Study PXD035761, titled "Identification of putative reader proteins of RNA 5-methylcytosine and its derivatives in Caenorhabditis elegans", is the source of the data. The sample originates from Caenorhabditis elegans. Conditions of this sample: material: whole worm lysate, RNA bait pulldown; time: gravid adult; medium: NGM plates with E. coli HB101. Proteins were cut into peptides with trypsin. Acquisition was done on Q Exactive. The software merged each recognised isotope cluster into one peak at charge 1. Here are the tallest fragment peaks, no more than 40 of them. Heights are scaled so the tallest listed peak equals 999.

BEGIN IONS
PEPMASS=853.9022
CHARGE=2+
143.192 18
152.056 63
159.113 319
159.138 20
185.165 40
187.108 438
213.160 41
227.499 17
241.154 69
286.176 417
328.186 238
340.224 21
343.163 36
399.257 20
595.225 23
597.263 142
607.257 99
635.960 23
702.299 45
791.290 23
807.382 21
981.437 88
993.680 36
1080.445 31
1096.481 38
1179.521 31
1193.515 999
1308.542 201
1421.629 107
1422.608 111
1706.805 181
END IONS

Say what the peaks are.
607.257  y5
981.437  y9
1193.515  y11
597.263  y11 2+
1308.542  y12
1421.629  y13
187.108  b2
286.176  b3
399.257  b4
159.113  a2
1706.805  precursor
185.165  internal VL-CO
213.160  internal VL
328.186  internal VLD

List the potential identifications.
1. SVVLDPDSSTVDEESK (0.99)

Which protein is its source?
Transcriptional regulator ATRX homolog (xnp-1, Q9U7E0), residues 435 to 450.